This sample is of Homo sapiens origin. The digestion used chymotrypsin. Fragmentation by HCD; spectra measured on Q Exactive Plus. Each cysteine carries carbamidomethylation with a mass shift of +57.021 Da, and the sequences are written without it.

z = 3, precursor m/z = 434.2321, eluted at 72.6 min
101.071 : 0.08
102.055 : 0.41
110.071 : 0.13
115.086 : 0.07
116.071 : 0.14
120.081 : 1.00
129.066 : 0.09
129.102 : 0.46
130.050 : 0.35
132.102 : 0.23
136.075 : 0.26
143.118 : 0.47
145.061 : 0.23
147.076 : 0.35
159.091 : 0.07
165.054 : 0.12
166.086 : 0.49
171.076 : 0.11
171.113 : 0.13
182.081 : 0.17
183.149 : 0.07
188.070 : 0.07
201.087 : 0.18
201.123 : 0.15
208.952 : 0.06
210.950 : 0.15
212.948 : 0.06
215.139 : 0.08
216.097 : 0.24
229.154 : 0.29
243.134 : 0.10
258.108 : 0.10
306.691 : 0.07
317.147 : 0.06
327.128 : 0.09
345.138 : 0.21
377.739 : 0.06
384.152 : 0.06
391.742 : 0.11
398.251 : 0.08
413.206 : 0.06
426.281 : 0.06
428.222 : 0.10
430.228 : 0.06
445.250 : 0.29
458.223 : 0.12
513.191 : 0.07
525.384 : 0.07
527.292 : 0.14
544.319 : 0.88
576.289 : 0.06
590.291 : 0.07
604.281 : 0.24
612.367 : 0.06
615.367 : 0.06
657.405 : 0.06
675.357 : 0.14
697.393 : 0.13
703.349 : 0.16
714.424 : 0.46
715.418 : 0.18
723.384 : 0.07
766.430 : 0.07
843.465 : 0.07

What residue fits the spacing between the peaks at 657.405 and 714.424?
The step is 57.019; glycine (G) has residue mass 57.021 and matches it.

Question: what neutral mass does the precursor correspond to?
1299.674 Da [(m/z − 1.00728) × 3].

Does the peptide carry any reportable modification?
No.

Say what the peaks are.
101.07 (Imm-Q), 102.06 (Imm-E), 129.07 (y1-H2O), 130.05 (y1-NH3), 145.06 (b2), 147.08 (y1), 201.09 (y2-NH3), 216.10 (b3), 258.11 (internal-GAE), 317.15 (a4), 327.13 (b4-H2O), 345.14 (b4), 398.25 (internal-VRAA), 426.28 (internal-GLVR), 430.23 (a5), 445.25 (y4), 458.22 (b5), 527.29 (y5-NH3), 544.32 (y5), 657.41 (y6), 697.39 (y7-NH3), 714.42 (y7), 843.47 (y8)

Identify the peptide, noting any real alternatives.
SGAELEGLVRAAQ (0.99)

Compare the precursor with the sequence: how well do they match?
The expected m/z is 434.2334, making the error -2.9 ppm.

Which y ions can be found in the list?
y1, y4, y5, y6, y7 and y8.

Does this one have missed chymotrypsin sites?
No cut occurred after L5 and L8, so the count is 2.